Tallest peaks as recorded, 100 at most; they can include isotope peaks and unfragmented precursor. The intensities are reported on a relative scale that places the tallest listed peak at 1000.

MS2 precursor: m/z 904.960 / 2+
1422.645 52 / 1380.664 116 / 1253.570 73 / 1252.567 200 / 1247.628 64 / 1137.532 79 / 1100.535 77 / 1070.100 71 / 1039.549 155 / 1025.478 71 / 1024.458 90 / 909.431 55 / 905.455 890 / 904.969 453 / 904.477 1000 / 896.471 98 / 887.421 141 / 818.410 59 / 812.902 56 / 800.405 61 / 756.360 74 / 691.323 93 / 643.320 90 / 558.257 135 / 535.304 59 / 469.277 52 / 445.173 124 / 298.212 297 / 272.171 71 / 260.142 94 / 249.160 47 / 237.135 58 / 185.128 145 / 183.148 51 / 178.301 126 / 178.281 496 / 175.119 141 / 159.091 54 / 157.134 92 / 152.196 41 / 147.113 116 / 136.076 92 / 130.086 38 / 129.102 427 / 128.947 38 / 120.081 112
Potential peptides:
  AILMKDLDAFENETAK (confident)
Formula: C79H129N19O27S
Calculated mass: 1807.9026 Da
Matched intensity: 30%
From protein: Chromodomain-helicase-DNA-binding protein 1-like (Chd1l, Q9CXF7)
Protein positions: 286-301
Protein's organism: Mus musculus
Precursor neutral mass: 1807.905 Da
Interpreted peaks: 120.08 -> immonium F; 129.10 -> y1-H2O; 130.09 -> y1-NH3; 147.11 -> y1; 157.13 -> a2; 185.13 -> b2; 298.21 -> b3; 691.32 -> y6; 756.36 -> y13(2+); 812.90 -> y14(2+); 909.43 -> y8; 1024.46 -> y9; 1137.53 -> y10; 1247.63 -> b11; 1252.57 -> y11; 1253.57 -> y11+i; 1380.66 -> y12

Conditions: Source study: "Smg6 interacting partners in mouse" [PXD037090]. The analysed material came from Mus musculus. Sample details: material: chromatoid body from testis; genotype: control (Smg6 floxed, Ngn3-Cre negative); extract: DDX4 immunoprecipitation (chromatoid body isolation). The enzyme used for digestion was trypsin. For these measurements the instrument was LTQ Orbitrap Elite and fragmentation was done by HCD.